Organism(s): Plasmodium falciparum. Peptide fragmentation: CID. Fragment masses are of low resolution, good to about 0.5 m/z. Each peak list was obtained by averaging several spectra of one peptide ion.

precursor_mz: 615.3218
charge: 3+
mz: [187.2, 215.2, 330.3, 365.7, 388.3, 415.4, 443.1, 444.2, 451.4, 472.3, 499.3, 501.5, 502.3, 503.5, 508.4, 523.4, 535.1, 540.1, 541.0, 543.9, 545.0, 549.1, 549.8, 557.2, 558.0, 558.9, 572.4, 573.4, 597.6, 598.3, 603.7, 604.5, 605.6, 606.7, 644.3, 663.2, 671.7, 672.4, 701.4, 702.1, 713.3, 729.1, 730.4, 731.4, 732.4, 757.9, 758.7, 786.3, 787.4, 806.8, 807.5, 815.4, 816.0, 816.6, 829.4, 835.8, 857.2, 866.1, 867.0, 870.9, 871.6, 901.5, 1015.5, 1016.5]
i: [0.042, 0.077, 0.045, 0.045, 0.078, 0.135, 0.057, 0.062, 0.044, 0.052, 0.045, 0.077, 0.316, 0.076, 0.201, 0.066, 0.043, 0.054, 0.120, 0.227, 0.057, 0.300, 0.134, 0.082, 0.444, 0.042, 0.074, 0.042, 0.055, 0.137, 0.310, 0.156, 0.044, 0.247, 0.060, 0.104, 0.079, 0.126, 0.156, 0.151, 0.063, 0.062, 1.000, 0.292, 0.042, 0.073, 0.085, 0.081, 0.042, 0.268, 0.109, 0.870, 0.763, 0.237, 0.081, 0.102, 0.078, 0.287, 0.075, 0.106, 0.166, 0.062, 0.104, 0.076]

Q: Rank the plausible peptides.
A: ITDINKDTNVDLNNVR, confident

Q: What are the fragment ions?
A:
187.2: a2
215.2: b2
330.3: b3
365.7: y6++
388.3: y3
415.4: y7++
443.1: b4
451.4: b8++
472.3: y8++
502.3: y4
503.5: y4 isotope
508.4: b9++
557.2: b5
558.0: b10++
598.3: y5-NH3
644.3: y11++
701.4: y12++
713.3: y6-NH3
729.1: b13++
730.4: y6
731.4: y6 isotope
757.9: y13++
786.3: b14++
815.4: y14++
829.4: y7
835.8: b15++
866.1: y15++
901.5: b8
1015.5: b9
1016.5: b9 isotope